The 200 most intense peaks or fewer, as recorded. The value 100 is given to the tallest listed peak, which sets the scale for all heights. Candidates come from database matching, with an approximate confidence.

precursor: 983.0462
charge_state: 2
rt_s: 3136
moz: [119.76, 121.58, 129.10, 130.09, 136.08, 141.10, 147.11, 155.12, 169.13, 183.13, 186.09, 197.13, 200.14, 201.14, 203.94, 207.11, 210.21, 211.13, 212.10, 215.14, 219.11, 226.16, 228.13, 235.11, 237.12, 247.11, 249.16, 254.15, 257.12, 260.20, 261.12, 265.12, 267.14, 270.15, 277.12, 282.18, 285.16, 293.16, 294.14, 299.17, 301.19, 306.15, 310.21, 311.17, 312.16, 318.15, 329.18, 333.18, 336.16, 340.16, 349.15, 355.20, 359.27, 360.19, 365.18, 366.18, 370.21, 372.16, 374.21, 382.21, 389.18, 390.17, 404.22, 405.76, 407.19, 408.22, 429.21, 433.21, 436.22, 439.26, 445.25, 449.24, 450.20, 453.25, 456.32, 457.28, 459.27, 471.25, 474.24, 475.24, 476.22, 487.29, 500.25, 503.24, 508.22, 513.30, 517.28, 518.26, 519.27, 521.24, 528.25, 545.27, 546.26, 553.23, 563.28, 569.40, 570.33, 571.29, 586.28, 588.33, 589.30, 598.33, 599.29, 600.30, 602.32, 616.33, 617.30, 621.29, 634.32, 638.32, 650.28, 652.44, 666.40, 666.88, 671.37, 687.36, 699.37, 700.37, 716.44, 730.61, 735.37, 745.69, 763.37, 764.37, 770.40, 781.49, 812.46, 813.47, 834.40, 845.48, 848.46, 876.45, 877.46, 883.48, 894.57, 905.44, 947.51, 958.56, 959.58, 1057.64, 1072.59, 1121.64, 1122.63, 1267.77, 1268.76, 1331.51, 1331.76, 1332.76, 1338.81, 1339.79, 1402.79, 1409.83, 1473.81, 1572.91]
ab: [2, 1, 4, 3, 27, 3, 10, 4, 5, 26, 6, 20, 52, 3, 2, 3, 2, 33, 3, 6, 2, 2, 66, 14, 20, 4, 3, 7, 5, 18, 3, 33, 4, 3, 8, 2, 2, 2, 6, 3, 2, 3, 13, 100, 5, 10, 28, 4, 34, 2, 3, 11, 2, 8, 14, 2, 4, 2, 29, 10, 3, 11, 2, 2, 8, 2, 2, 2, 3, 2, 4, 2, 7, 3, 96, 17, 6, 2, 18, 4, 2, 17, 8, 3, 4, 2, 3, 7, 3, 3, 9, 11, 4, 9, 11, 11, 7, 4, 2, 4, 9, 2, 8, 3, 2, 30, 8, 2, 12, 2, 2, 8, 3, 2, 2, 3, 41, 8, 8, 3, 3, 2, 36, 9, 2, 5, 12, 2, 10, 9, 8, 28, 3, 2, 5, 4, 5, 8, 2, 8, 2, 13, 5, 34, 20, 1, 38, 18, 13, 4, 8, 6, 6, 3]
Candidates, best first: {"NLTYAAPLYLEM(ox)IPVIK": "99%"}
Modified residues: oxidation on M12
Formula: C93H149N19O25S
Monoisotopic mass: 1964.0693 Da
Error: +4.4 ppm
Matched intensity: 66%
Cleavages seen: 13 of 16
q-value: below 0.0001
Source protein: DNA-directed RNA polymerase subunit beta (PF1564, Q8U0M3)
Position in protein: 93-109
Order not shown by the fragments: N1-L2, Y4-A5, P7-L8
Fragment assignments:
129.10 → y_1-H2O
130.09 → y_1-NH3
136.08 → Y immonium
147.11 → y_1
169.13 → int. PV-CO
197.13 → int. PV
200.14 → a_2
201.14 → a_2 iso1
207.11 → int. YA-CO
215.14 → int. LT
228.13 → b_2
235.11 → int. YA
237.12 → int. TY-CO
247.11 → int. TY-H2O
260.20 → y_2
261.12 → int. M(ox)I
265.12 → int. TY
282.18 → int. APL
306.15 → int. YAA
310.21 → int. IPV
311.17 → b_3-H2O
312.16 → b_3-NH3
318.15 → int. TYA-H2O
329.18 → b_3
336.16 → int. TYA
359.27 → y_3
372.16 → int. LEM(ox)-H2O
374.21 → int. PLY
390.17 → int. LEM(ox)
407.19 → int. TYAA
445.25 → int. APLY
449.24 → int. LTYA
456.32 → y_4
474.24 → b_4-H2O
475.24 → b_4-H2O iso1
487.29 → int. PLYL
545.27 → b_5-H2O
546.26 → b_5-NH3
553.23 → int. YLEM(ox)
563.28 → b_5
569.40 → y_5
616.33 → int. PLYLE
617.30 → b_6-NH3
634.32 → b_6
652.44 → y_6-CH4SO
716.44 → y_6
763.37 → int. PLYLEM(ox)
764.37 → int. PLYLEM(ox) iso1
845.48 → y_7
958.56 → y_8
1121.64 → y_9
1122.63 → y_9 iso1
1267.77 → y_11-CH4SO
1268.76 → y_11-CH4SO iso1
1331.76 → y_11
1332.76 → y_11 iso1
1338.81 → y_12-CH4SO
1572.91 → y_14-CH4SO

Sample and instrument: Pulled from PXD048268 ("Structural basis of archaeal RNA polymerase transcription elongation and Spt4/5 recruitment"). Sample: Pyrococcus furiosus. Recorded for this sample: material: His-tag affinity eluate from cell lysate; genotype: His-tagged rpoD (RNA polymerase subunit D); treatment: pulldown bait: His-tagged RNA polymerase; time: 12 hours growth; medium: half-strength SME with yeast extract, peptone, pyruvate; setting: 95 °C, anaerobic. Digestion of the proteins employed trypsin. The mass spectrometer used for acquisition was Q Exactive HF.